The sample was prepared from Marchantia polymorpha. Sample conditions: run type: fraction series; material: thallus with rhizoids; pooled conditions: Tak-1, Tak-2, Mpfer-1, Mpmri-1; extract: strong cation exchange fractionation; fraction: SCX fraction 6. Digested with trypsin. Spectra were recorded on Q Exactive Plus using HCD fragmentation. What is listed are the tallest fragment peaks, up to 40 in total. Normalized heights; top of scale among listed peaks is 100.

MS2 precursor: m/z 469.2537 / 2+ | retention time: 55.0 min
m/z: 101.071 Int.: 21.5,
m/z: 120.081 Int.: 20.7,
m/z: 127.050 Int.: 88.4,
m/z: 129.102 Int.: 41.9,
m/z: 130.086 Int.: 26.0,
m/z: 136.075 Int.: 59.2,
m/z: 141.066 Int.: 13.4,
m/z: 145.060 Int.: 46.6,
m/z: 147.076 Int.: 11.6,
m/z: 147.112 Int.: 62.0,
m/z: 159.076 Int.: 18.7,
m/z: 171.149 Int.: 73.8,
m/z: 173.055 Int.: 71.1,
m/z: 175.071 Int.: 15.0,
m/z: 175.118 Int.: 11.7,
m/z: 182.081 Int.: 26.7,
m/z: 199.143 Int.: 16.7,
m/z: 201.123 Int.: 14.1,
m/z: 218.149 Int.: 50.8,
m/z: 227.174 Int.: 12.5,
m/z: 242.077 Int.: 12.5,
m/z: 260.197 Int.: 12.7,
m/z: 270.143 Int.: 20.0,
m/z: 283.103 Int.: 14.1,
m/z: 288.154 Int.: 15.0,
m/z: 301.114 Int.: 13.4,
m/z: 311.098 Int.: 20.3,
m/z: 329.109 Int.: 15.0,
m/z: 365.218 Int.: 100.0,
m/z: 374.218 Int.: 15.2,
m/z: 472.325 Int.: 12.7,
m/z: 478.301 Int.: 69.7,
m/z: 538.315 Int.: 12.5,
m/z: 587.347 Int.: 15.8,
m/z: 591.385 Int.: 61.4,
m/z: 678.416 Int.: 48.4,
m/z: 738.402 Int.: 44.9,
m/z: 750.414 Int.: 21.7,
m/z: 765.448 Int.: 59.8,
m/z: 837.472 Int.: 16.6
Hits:
1. GDSSLIFAK (prob. 0.99)
Modifications: none | Chemical formula: C42H68N10O14 | Calculated monoisotopic mass: 936.4916 Da | Mass error: +1.3 ppm | Intensity explained: 59% | Bonds covered: 7 of 8 | Observed mass: 936.493 Da | Residues whose order the peaks leave open: G1-D2
Annotation: 120.081 is imm(F) | 129.102 is y1-H2O | 130.086 is y1-NH3 | 145.060 is a2 | 147.076 is int. SS-CO | 147.112 is y1 | 173.055 is b2 | 175.071 is int. SS | 201.123 is y2-NH3 | 218.149 is y2 | 227.174 is int. LI | 242.077 is b3-H2O | 270.143 is int. SSL-H2O | 288.154 is int. SSL | 329.109 is b4-H2O | 365.218 is y3 | 478.301 is y4 | 591.385 is y5 | 678.416 is y6 | 765.448 is y7